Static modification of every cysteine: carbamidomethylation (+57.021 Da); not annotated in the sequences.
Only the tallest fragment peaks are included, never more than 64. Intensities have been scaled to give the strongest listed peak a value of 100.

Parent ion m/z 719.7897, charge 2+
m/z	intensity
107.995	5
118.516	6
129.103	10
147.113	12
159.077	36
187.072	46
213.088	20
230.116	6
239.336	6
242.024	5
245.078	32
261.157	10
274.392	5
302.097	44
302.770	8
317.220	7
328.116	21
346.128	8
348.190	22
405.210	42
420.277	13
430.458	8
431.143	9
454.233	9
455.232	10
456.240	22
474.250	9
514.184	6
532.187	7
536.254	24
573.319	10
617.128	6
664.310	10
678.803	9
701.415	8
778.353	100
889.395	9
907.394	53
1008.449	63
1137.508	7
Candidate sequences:
  DADETEGGGAMGSGGK (99%)
Modifications: none | Molecular formula: C54H87N17O27S | Calculated mass: 1437.5678 Da | Bonds covered: 11 of 15 | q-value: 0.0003 | Protein match: EG:100G10.7 protein (Spg7, O76867) | Position in protein: 712-727 | Protein's organism: Drosophila melanogaster
Peak annotations:
mz,ion
129.103,y1-H2O
147.113,y1
159.077,a2
187.072,b2
245.078,int(DE)
261.157,y3
302.097,b3
328.116,int(DET-H2O)
346.128,int(DET)
348.190,y4
405.210,y5
431.143,b4
514.184,b5-H2O
532.187,b5
536.254,y6
664.310,y8
778.353,y10
889.395,y11-H2O
907.394,y11
1008.449,y12

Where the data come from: Derived from Drosophila melanogaster. Conditions of this sample: material: flight muscle. The digesting enzyme was trypsin. These are HCD spectra acquired on Q Exactive HF.